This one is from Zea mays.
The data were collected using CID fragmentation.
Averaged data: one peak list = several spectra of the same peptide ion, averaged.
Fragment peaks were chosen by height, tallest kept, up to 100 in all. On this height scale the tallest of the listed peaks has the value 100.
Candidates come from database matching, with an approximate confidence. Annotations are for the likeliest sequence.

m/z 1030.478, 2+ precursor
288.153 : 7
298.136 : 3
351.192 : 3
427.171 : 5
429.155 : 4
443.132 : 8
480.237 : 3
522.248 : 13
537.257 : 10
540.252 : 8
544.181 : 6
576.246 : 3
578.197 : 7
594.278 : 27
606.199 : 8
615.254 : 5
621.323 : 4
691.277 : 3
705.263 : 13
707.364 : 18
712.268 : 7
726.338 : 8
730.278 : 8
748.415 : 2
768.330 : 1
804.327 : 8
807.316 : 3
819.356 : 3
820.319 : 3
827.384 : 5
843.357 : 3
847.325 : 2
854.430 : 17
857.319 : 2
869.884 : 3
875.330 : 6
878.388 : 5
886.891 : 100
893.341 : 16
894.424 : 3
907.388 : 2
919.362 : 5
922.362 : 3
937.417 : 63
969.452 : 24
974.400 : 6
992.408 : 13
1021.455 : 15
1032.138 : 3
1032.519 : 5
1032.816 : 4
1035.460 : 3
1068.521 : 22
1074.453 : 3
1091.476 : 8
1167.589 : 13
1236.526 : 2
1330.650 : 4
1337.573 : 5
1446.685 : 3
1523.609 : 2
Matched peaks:
480.24,y4
537.26,y5 +G
594.28,y6 +G
707.36,y7 +L
854.43,y8 +F
969.45,y9 +D
1068.52,y10 +V
1167.59,y11 +V
1330.65,y12 +Y
886.89,y16++
937.42,y17++ +T
288.15,b3 +SVT
615.25,b6 +PDD
730.28,b7 +D
893.34,b8 +Y
992.41,b9 +V
1091.48,b10 +V
878.39,y16-NH3++
712.27,b7-H2O
875.33,b8-H2O
974.40,b9-H2O
1021.46,precursor-H2O++
429.16,TPDD internal
443.13,PDDD internal
606.20,PDDDY internal
705.26,PDDDYV internal
Proposed peptides:
1. SVTPDDDYVVDFLGGEFGK | 0.99
Mods: none
Calculated monoisotopic mass: 2058.9422 Da
Bonds covered: 12 of 18
Stretches of unproven order: S1-V2, P4-D6, E16-K19